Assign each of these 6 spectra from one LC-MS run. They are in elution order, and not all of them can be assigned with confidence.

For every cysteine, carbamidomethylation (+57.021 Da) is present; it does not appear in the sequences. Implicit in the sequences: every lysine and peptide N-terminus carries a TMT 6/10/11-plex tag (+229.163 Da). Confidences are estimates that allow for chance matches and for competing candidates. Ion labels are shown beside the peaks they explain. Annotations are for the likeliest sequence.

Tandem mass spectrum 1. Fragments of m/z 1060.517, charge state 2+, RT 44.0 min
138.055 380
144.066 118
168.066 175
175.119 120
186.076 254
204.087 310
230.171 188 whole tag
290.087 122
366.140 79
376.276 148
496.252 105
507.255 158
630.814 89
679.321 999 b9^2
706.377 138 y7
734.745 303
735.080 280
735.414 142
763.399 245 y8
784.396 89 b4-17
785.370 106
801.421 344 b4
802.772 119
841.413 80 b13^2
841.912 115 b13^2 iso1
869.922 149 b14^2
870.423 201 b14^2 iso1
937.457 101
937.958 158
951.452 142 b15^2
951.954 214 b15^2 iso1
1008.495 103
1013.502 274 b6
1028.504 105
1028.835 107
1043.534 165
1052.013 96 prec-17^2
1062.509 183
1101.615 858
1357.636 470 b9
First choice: NWRDPDQTDGPGLGYLS
Certainty: 90%
Runners-up: none

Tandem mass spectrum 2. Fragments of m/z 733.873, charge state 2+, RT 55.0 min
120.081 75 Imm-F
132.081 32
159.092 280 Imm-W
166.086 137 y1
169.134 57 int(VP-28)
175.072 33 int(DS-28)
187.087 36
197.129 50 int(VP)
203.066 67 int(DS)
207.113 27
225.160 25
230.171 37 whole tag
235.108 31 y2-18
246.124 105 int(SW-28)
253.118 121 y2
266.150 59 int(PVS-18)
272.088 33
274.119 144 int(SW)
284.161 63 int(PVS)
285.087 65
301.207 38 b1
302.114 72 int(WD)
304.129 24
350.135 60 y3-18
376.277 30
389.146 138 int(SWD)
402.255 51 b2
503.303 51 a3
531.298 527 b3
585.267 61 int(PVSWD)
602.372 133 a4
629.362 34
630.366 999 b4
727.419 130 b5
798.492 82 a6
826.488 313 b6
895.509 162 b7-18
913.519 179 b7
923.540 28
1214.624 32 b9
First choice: ATEVPVSWDSF
Certainty: 99%
Runners-up: none

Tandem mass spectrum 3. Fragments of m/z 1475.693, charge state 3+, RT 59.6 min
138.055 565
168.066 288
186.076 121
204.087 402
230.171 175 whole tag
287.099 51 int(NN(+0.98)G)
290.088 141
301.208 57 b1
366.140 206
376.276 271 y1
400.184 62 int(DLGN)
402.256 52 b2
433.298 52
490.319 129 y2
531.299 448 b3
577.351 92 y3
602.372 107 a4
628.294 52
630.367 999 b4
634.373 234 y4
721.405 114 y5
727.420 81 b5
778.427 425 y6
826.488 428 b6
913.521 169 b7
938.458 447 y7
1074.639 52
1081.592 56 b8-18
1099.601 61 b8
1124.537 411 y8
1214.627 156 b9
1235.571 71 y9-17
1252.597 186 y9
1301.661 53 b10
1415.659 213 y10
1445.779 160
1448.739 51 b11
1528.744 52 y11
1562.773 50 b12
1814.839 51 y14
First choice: ATEVPVSWDSFNN(+0.98)GDCFILDLGNN(+0.98)IYQWCGSGSNK
Certainty: 35%
Runners-up: ATEVPVSWDSFNN(+0.98)GDCFILDLGN(+0.98)NIYQWCGSGSNK - 30%; ATEVPVSWDSFNNGDCFILDLGN(+0.98)NIYQWCGSGSNK via the M+1 peak - 10%; ATEVPVSWDSFNN(+0.98)GDCFILDLGNNIYQWCGSGSNK via the M+1 peak - 10%

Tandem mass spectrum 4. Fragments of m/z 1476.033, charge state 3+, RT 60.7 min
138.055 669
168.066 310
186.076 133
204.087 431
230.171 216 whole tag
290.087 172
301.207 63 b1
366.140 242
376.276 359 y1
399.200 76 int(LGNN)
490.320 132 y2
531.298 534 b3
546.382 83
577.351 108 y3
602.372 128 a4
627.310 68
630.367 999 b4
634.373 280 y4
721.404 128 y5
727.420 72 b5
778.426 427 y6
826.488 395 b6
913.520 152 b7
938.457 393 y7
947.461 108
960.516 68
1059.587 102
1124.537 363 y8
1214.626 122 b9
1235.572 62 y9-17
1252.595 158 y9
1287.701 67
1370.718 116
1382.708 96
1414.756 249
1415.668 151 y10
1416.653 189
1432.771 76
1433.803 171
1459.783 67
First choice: ATEVPVSWDSFNN(+0.98)GDCFILDLGNNIYQWCGSGSNK via the M+2 peak
Certainty: 50%
Runners-up: ATEVPVSWDSFN(+0.98)NGDCFILDLGNNIYQWCGSGSNK via the M+2 peak - 10%; ATEVPVSWDSFNNGDCFILDLGN(+0.98)NIYQWCGSGSNK via the M+2 peak - 10%; ATEVPVSWDSFNNGDCFILDLGNN(+0.98)IYQWCGSGSNK via the M+2 peak - 10%; something else - 20%

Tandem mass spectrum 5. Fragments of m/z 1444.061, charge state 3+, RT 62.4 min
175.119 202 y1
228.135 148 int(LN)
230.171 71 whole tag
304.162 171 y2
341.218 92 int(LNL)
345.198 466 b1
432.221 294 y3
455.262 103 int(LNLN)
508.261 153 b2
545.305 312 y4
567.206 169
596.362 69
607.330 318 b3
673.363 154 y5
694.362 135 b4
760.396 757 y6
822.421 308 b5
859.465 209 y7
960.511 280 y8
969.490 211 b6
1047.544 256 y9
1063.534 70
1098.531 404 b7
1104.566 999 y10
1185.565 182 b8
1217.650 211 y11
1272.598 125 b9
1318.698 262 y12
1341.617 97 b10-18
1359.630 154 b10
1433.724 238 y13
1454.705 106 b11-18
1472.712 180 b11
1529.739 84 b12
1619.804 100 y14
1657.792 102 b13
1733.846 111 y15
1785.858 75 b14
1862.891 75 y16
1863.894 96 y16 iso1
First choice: DYVSQFESSSLGQQLNLNLLENWDTLGSTVSQLQER via the M+2 peak
Certainty: 95%
Runners-up: none

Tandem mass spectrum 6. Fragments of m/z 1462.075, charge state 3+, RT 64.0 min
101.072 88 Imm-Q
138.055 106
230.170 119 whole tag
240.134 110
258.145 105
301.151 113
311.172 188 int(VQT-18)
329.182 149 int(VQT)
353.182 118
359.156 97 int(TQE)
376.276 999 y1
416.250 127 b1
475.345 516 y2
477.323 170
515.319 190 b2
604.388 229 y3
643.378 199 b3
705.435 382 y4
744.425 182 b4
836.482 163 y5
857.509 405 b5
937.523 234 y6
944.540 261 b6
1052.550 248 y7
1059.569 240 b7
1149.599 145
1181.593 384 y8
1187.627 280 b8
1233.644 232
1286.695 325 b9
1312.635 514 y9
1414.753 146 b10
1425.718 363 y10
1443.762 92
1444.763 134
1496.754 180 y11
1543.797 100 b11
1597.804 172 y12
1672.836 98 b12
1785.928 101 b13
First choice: WVQTLSDQVQEELQSSQVTQELTALMEDTMTEVK via the M+1 peak
Certainty: 95%
Runners-up: none

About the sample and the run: Taxonomy: Mus musculus. Conditions of this sample: strain: NOD; fraction: HiRIEF fraction 01. The peptides come from proteins digested with trypsin. Spectra were acquired by HCD fragmentation; the instrument was Q Exactive HF.